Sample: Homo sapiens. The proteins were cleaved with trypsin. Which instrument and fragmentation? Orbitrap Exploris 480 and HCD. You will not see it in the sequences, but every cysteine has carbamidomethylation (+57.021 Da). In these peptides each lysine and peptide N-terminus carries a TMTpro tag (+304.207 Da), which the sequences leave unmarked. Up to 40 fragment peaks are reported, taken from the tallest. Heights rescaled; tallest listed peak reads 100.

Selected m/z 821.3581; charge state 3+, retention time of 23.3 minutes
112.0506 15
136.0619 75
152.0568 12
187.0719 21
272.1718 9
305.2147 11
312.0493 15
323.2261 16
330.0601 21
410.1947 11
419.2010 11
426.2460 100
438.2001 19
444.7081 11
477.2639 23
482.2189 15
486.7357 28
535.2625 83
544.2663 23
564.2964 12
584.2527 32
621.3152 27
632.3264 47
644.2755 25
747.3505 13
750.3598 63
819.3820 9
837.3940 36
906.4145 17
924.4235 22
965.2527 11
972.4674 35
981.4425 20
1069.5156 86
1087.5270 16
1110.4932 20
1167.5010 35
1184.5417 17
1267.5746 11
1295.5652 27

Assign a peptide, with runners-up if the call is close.
GDSGESSGEGQPPQDHS[Phospho]PGPR
Certainty: 0.99

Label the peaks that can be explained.
int. GE	187.0719
y2	272.1718
tag ion	305.2147
y4	426.2460
int. PPQD	438.2001
b2	477.2639
y9-H3PO4^2+	486.7357
y10-H3PO4^2+	535.2625
b3	564.2964
y10^2+	584.2527
b4	621.3152
y6-H3PO4	632.3264
y7-H3PO4	747.3505
b5	750.3598
b6-H2O	819.3820
b6	837.3940
b7-H2O	906.4145
b7	924.4235
y9-H3PO4	972.4674
b8	981.4425
y10-H3PO4	1069.5156
b9	1110.4932
b10	1167.5010
a11	1267.5746
b11	1295.5652

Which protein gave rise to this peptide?
Isoform 3 of Endonuclease V (ENDOV, Q8N8Q3-3), residues 228 to 248.

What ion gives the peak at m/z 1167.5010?
Ion b10 is the peak at m/z 1167.5010: the first 10 residues (GDSGESSGEG), charge 1+.